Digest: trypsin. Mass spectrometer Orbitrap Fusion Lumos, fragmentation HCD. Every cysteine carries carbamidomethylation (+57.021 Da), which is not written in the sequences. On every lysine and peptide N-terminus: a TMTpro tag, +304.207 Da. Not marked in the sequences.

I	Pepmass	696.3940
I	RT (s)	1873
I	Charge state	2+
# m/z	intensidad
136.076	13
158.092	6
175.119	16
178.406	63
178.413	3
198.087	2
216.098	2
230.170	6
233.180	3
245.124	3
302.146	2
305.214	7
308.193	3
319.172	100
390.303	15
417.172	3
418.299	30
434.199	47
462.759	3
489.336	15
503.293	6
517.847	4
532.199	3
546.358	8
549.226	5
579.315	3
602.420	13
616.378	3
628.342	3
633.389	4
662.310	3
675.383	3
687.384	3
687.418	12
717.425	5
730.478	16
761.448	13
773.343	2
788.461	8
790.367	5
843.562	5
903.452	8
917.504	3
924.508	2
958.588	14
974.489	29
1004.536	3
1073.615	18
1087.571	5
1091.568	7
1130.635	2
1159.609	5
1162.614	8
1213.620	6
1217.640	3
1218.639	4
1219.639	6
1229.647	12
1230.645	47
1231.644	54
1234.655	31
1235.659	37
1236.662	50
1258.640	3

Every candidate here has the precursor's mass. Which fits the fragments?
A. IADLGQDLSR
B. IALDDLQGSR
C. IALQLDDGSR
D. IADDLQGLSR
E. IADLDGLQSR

Result: C, IALQLDDGSR.

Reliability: 0.99
Ion assignments: y1-NH3 158.092, y1 175.119, y2-NH3 245.124, y3-NH3 302.146, tag ion 305.214, y3 319.172, a1 390.303, y4-NH3 417.172, b1 418.299, y4 434.199, b2 489.336, y5-NH3 532.199, y5 549.226, b3 602.420, y6 662.310, precursor-H2O²⁺ 687.384, b4 730.478, y7-NH3 773.343, y7 790.367, b5 843.562, y8 903.452, b6 958.588, y9 974.489, b7 1073.615, b8 1130.635